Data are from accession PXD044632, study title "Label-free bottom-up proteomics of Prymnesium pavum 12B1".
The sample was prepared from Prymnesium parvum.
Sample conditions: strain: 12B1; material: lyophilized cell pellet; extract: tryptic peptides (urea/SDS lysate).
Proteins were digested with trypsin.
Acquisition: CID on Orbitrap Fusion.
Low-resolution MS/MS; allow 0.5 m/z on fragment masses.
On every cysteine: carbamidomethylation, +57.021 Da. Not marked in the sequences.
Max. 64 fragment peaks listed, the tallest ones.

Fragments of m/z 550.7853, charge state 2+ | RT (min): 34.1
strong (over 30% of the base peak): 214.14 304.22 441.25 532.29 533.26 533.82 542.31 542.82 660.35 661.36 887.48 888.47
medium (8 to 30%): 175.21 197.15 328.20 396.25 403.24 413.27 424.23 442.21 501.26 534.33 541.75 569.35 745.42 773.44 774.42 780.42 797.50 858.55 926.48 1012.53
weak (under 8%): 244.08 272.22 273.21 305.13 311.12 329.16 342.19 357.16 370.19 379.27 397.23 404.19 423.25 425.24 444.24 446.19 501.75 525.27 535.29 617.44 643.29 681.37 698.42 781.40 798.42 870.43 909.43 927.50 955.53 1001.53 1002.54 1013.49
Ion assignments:
y1 +R: 175.21
y2 +E: 304.22
y3 +V: 403.24
y4 +E: 532.29
y5 +Q: 660.35
y6 +L: 773.44
y7 +N: 887.48
y7^2+: 444.24
y8 +N: 1001.53
y8^2+: 501.26
b2 +VN: 214.14
b3 +N: 328.20
b4 +L: 441.25
b5 +Q: 569.35
b6 +E: 698.42
b7 +V: 797.50
b8 +E: 926.48
y5-NH3: 643.29
y7-NH3: 870.43
b2-NH3: 197.15
b3-NH3: 311.12
b4-H2O: 423.25
b4-NH3: 424.23
b6-NH3: 681.37
b7-NH3: 780.42
b8-NH3: 909.43
a4: 413.27
p-H2O^2+: 541.75
y3 iso1: 404.19
b4-NH3 iso1: 425.24
b4 iso1: 442.21
y5 iso1: 661.36
y6 iso1: 774.42
b7-NH3 iso1: 781.40
b7 iso1: 798.42
y7 iso1: 888.47
b8 iso1: 927.50
Possible identities: {"VNNLQEVER": "99%"}
Modifications: none
Molecular formula: C45H77N15O17
Mass error: -5.6 ppm
Cleavages seen: 8 of 8
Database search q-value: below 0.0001
Source protein: Clathrin heavy chain (AB1Y20_005212, A0AB34J4Q6)
Residues: 139-147
Organism: Prymnesium parvum
Neutral mass: 1099.556 Da